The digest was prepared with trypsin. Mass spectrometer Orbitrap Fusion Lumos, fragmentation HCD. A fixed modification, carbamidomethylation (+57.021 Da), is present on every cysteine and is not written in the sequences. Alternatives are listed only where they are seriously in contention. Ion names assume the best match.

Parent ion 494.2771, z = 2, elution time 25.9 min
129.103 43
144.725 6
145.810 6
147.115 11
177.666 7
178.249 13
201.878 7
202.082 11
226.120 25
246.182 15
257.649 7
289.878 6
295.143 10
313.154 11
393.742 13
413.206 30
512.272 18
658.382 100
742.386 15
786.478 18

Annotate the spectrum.
147.115 y1
246.182 y2
658.382 y6
786.478 y7
393.742 y7^2
202.082 b2
742.386 b7
129.103 y1-H2O
313.154 b3-NH3
413.206 internal PSVE
512.272 internal PSVEV

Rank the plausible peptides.
SNKPSVEVK
Reliability: confident, 99%